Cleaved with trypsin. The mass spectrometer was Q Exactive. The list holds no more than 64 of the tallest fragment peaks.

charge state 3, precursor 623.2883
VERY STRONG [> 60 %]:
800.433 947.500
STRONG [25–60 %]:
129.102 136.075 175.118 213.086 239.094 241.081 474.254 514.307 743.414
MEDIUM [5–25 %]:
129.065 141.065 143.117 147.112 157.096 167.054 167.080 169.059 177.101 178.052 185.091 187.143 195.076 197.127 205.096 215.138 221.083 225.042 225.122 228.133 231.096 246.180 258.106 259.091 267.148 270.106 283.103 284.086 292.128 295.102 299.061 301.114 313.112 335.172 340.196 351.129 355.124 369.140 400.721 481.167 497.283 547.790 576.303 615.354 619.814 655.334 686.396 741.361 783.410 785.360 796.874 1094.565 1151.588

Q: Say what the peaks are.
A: y1 175.118; y4 514.307; y5 615.354; y6 686.396; y7 743.414; y8 800.433; y8^2 400.721; y9 947.500; y9^2 474.254; y10 1094.565; y10^2 547.790; y11 1151.588; y11^2 576.303; y12^2 619.814; y13^2 655.334; y15^2 741.361; b2 259.091; y4-NH3 497.283; y8-NH3 783.410; y16-NH3^2 796.874; b2-H2O 241.081; b3-H2O 369.140; a2 231.096; internal GA 129.065; internal GF-CO 177.101; internal GF 205.096; internal EQ 258.106; internal SGF 292.128; internal QGD 301.114; internal PNK 340.196

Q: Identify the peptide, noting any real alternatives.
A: EEQGDASGFFGGATPNKR - firm, 99%

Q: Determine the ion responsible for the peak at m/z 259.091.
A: That's b2 at m/z 259.091, in other words the first 2 residues (EE), charge 1+.

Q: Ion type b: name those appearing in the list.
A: b2.

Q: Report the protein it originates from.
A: Putative Vitamin B12 transporter BtuB (NITMOv2_1830, A0A0K2GBC1), residues 378 to 395.

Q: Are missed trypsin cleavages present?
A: 1 in total, after K17.